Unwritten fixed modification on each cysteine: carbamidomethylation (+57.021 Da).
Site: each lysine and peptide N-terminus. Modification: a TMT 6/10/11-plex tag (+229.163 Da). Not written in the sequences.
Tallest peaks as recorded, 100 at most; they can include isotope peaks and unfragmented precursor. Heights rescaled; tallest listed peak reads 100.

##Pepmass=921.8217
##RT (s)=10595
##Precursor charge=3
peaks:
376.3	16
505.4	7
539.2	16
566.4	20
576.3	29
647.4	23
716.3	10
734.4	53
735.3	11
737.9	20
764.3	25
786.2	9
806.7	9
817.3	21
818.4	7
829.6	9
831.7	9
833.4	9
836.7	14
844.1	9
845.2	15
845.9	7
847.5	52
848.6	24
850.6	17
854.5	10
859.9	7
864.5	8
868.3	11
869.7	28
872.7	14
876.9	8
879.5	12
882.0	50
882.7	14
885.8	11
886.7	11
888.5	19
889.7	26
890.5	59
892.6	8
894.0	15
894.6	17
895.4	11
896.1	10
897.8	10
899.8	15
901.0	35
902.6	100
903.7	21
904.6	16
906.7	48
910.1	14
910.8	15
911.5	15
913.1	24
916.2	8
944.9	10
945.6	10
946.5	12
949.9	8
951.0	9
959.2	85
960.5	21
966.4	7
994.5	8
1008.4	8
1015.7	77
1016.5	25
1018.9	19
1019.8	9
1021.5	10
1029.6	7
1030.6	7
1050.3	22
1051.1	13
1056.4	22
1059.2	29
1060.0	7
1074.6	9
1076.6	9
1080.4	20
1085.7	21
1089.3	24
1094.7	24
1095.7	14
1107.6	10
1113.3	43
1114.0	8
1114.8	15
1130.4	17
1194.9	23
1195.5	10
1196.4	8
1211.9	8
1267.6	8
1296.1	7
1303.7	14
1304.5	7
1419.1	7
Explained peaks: {"376.3": "y(1) +K", "505.4": "y(2) +E", "576.3": "y(3) +A", "647.4": "y(4) +A", "734.4": "y(5) +S", "847.5": "y(6) +L", "960.5": "y(7) +I", "1074.6": "y(8) +N", "566.4": "b(7)²⁺", "737.9": "b(10)²⁺ +ITE", "845.9": "b(12)²⁺ +SQ", "902.6": "b(13)²⁺ +N", "959.2": "b(14)²⁺ +I", "1015.7": "b(15)²⁺ +L", "1059.2": "b(16)²⁺ +S", "1094.7": "b(17)²⁺ +A", "1085.7": "b(17)-H2O²⁺", "735.3": "y(5) 13C", "848.6": "y(6) 13C"}
Peptide: IWSRDEDITESQNILSAAEK
Est. probability: 0.99
Modifications: only the fixed ones | From protein: Glutathione S-transferase kappa 1 (Gstk1, P24473) | Measured neutral mass: 2762.443 Da | Order not shown by the fragments: I1-D7, I8-E10, S11-Q12

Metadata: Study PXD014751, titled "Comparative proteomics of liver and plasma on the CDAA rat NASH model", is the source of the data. The biological source of the sample is Rattus norvegicus. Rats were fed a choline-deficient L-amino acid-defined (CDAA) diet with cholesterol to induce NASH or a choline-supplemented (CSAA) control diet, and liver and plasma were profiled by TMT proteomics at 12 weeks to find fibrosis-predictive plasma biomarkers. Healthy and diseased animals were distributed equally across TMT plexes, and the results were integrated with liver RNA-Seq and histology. Experimental condition: strain: Han Wistar (RjHan:WI); time: 12 weeks on diet; diet: CDAA and CSAA animals mixed in one TMT plex. The peptides come from proteins digested with trypsin. Spectra were recorded on Orbitrap Fusion Lumos using CID fragmentation. Expect fragment mass errors of up to 0.5 m/z.